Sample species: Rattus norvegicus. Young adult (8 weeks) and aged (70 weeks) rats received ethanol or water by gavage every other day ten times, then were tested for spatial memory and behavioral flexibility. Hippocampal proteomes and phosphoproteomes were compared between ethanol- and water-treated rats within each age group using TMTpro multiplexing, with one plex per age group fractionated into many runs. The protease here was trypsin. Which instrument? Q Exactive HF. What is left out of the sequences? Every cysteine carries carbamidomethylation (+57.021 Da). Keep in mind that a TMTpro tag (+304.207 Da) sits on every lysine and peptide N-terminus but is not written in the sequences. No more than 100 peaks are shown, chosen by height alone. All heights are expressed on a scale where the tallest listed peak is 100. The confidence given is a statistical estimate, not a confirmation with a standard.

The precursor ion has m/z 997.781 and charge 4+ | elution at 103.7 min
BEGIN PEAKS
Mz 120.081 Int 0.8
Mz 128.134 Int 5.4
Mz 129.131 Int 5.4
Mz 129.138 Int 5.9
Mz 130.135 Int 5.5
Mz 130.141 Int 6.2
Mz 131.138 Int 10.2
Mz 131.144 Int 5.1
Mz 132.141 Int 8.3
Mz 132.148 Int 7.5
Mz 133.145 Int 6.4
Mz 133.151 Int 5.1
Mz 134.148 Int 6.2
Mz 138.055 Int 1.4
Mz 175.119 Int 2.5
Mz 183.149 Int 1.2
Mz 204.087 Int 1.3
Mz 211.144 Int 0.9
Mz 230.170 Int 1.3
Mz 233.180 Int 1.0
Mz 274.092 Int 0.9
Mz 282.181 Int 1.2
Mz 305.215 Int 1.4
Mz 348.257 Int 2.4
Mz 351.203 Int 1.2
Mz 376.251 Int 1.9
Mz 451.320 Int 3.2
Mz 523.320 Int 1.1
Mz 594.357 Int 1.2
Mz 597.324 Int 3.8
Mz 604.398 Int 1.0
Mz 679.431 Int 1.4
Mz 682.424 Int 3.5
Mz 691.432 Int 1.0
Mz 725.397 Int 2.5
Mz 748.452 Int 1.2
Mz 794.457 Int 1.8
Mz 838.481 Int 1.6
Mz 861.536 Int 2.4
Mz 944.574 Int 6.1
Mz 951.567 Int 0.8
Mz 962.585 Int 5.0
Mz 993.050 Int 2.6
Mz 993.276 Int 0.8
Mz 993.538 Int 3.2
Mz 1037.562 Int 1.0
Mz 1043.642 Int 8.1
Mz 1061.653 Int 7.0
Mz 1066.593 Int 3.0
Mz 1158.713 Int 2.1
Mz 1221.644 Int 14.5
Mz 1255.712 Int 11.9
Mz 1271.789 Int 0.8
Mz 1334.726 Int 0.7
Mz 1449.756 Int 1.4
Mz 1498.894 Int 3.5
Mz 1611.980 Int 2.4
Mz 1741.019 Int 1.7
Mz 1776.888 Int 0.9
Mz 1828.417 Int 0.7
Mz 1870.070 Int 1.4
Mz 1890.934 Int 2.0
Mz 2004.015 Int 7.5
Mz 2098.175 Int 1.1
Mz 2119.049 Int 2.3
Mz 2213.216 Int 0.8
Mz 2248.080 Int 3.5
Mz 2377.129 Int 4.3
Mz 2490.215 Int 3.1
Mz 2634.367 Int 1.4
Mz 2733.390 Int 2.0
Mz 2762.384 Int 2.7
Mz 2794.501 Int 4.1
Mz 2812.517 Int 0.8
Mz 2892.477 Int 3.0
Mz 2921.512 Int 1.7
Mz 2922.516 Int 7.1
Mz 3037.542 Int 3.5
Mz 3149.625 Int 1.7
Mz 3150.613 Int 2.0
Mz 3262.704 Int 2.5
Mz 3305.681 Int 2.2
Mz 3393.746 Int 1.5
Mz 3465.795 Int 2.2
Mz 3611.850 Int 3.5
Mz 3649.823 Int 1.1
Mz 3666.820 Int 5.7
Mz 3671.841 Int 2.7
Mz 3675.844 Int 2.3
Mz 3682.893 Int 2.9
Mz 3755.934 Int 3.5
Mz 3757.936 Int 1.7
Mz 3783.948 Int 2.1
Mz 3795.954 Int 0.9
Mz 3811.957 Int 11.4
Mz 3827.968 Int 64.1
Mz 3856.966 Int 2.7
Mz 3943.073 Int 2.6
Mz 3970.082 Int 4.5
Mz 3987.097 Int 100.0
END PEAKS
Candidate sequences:
1. AFAMIIDKLEEDINSSMTN[Deamidated]STAASRPPVTLR | favoured, 65%
2. AFAMIIDKLEEDIN[Deamidated]SSMTNSTAASRPPVTLR | outside chance, 25%
Measured neutral mass: 3987.095 Da
Interpreted peaks, taking the likeliest candidate: 175.119: y1, 682.424: y6, 1255.712: y12, 1776.888: y17, 1890.934: y18, 2004.015: y19, 2119.049: y20, 2248.080: y21, 2377.129: y22, 2490.215: y23, 2922.516: y24, 3037.542: y25, 3465.795: y29, 376.251: b1, 523.320: b2, 594.357: b3, 725.397: b4, 838.481: b5, 951.567: b6, 1066.593: b7, 1498.894: b8, 1611.980: b9, 1741.019: b10, 1870.070: b11, 993.050: b12++, 2098.175: b13, 2733.390: b19, 3682.893: b29-H2O, 3795.954: b30-H2O, 348.257: a1, 993.276: precursor-H2O++++, 120.081: F immonium, 305.215: cleaved tag, 128.134: reporter ion, 129.131: reporter ion, 129.138: reporter ion, 130.135: reporter ion, 130.141: reporter ion, 131.138: reporter ion, 131.144: reporter ion, 132.141: reporter ion, 132.148: reporter ion, 133.145: reporter ion, 133.151: reporter ion, 134.148: reporter ion